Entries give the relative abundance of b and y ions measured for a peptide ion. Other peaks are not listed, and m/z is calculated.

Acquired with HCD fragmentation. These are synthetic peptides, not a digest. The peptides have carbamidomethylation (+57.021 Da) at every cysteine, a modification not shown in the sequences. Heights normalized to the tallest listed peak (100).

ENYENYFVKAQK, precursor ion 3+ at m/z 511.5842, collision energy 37
{147.11, 39} y1
{237.66, 3} y4^2+
{244.09, 47} b2
{275.17, 22} y2
{287.19, 3} y5^2+
{346.21, 78} y3
{360.72, 19} y6^2+
{407.16, 29} b3
{442.26, 26} y7^2+
{474.30, 90} y4
{499.28, 18} y8^2+
{563.80, 7} y9^2+
{573.37, 90} y5
{720.44, 100} y6
{883.50, 32} y7
{997.55, 24} y8
{1126.59, 6} y9

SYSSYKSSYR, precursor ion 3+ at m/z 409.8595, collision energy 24
{175.12, 2} y1
{251.10, 8} b2
{320.67, 3} y5^2+
{402.21, 9} y6^2+
{425.21, 3} y3
{445.72, 10} y7^2+
{489.24, 100} y8^2+
{512.25, 19} y4
{570.77, 15} y9^2+
{640.34, 9} y5
{803.40, 4} y6

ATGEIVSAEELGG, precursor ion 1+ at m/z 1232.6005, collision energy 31
{173.09, 12} b2
{359.16, 97} b4
{472.24, 100} b5
{571.31, 72} b6
{658.34, 33} b7
{662.30, 10} y7
{729.38, 34} b8
{858.42, 34} b9
{987.46, 56} b10
{1100.55, 13} b11

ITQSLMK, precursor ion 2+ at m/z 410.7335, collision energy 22
{147.11, 6} y1
{215.14, 28} b2
{278.15, 4} y2
{303.67, 2} y5^2+
{354.19, 6} y6^2+
{391.24, 1} y3
{430.23, 1} b4
{478.27, 13} y4
{606.33, 66} y5
{707.38, 100} y6

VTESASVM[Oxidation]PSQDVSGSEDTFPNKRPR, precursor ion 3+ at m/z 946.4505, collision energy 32
{175.12, 1} y1
{201.12, 11} b2
{272.17, 3} y2
{330.17, 2} b3
{384.24, 3} y6^2+
{417.20, 3} b4
{428.27, 1} y3
{457.77, 1} y7^2+
{488.24, 3} b5
{508.29, 5} y8^2+
{575.27, 2} b6
{702.35, 2} y12^2+
{745.87, 4} y13^2+
{767.46, 3} y6
{795.41, 20} y14^2+
{821.37, 2} b8
{852.92, 5} y15^2+
{916.95, 2} y16^2+
{960.46, 5} y17^2+
{1008.99, 100} y18^2+
{1015.58, 13} y8
{1082.51, 37} y19^2+
{1130.61, 1} y9
{1132.04, 12} y20^2+
{1175.56, 22} y21^2+
{1211.08, 8} y22^2+
{1254.59, 13} y23^2+
{1319.11, 7} y24^2+
{1369.64, 2} y25^2+
{1589.80, 2} y14

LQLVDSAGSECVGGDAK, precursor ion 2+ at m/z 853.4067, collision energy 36
{147.11, 8} y1
{218.15, 9} y2
{242.15, 100} b2
{333.18, 2} y3
{355.23, 31} b3
{390.20, 5} y4
{447.22, 29} y5
{546.29, 15} y6
{706.32, 15} y7
{835.36, 8} y8
{922.39, 7} y9
{979.41, 22} y10
{1050.45, 10} y11
{1137.48, 12} y12
{1252.51, 14} y13
{1351.58, 6} y14
{1464.66, 5} y15

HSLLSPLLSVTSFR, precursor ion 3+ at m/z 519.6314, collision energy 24
{175.12, 3} y1
{225.10, 2} b2
{269.65, 1} b5^2+
{305.17, 2} y5^2+
{318.18, 26} b6^2+
{322.19, 10} y2
{338.18, 2} b3
{348.69, 2} y6^2+
{374.72, 14} b7^2+
{405.23, 7} y7^2+
{409.22, 32} y3
{431.26, 17} b8^2+
{451.27, 6} b4
{474.78, 11} b9^2+
{510.27, 85} y4
{538.30, 27} b5
{574.84, 10} b11^2+
{609.34, 30} y5
{635.35, 2} b6
{696.37, 100} y6
{748.44, 88} b7
{809.45, 35} y7
{861.52, 12} b8
{922.54, 3} y8
{948.55, 8} b9

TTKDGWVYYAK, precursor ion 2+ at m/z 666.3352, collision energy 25
{147.11, 15} y1
{203.10, 18} b2
{218.15, 19} y2
{331.20, 5} b3
{381.21, 15} y3
{446.22, 17} b4
{476.23, 2} b8^2+
{503.25, 3} b5
{544.28, 20} y4
{565.29, 100} y9^2+
{615.81, 25} y10^2+
{643.34, 12} y5
{689.33, 6} b6
{788.39, 9} b7
{829.42, 5} y6
{886.45, 26} y7
{951.46, 10} b8
{1001.47, 62} y8
{1114.52, 8} b9
{1129.57, 26} y9
{1185.56, 7} b10

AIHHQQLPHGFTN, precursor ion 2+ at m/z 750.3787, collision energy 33
{133.06, 8} y1
{234.11, 25} y2
{322.19, 100} b3
{358.19, 5} b6^2+
{414.73, 14} b7^2+
{459.25, 29} b4
{463.25, 14} b8^2+
{531.78, 36} b9^2+
{560.29, 53} b10^2+
{575.26, 20} y5
{587.30, 29} b5
{589.79, 22} y10^2+
{633.83, 21} b11^2+
{658.32, 33} y11^2+
{672.31, 89} y6
{684.35, 10} b12^2+
{715.36, 49} b6
{785.39, 17} y7
{828.45, 80} b7
{913.45, 7} y8
{925.50, 7} b8
{1041.51, 13} y9
{1062.56, 11} b9
{1178.57, 36} y10

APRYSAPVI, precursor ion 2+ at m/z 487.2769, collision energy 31
{132.10, 23} y1
{169.10, 5} b2
{231.17, 2} y2
{288.15, 2} b5^2+
{323.67, 5} b6^2+
{325.20, 1} b3
{328.22, 7} y3
{372.20, 42} b7^2+
{421.73, 1} b8^2+
{575.29, 22} b5
{646.33, 100} b6
{743.38, 2} b7
{842.45, 37} b8

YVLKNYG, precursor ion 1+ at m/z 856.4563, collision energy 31
{263.14, 100} b2
{353.15, 11} y3
{376.22, 25} b3
{481.24, 54} y4
{594.32, 16} y5
{618.36, 50} b5
{781.42, 19} b6